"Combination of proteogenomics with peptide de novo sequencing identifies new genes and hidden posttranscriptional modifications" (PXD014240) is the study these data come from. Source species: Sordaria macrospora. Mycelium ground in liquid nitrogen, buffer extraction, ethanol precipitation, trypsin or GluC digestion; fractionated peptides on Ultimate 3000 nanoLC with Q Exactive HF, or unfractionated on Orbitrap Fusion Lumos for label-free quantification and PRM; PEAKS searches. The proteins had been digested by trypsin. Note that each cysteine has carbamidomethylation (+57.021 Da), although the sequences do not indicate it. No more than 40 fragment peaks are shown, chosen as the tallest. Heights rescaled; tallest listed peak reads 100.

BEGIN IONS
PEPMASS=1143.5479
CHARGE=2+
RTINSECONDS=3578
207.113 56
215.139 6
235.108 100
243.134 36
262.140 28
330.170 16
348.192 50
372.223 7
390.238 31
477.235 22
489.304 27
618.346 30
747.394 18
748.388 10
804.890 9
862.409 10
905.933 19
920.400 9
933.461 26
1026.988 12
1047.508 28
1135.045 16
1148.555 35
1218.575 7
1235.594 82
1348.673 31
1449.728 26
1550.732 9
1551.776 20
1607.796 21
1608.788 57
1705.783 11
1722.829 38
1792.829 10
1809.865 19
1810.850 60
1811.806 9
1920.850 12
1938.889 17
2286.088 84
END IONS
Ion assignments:
| m/z | ion |
|---|---|
| 262.140 | y2 |
| 390.238 | y3 |
| 489.304 | y4 |
| 618.346 | y5 |
| 747.394 | y6 |
| 933.461 | y7 |
| 1047.508 | y8 |
| 1148.555 | y9 |
| 1235.594 | y10 |
| 1348.673 | y11 |
| 1449.728 | y12 |
| 1607.796 | y14 |
| 1722.829 | y15 |
| 1809.865 | y16 |
| 1938.889 | y17 |
| 235.108 | b2 |
| 348.192 | b3 |
| 477.235 | b4 |
| 372.223 | y3-H2O |
| 1218.575 | y10-NH3 |
| 1705.783 | y15-NH3 |
| 1792.829 | y16-NH3 |
| 920.400 | b9-H2O |
| 207.113 | a2 |
| 1135.045 | p-NH3++ |
| 2286.088 | p |
| 215.139 | internal-TL |
| 243.134 | internal-LE |
Possible sequences:
  SFLESN[Deamidated]GTTLSTNWEEVKDK	60%
Observed mass: 2285.081 Da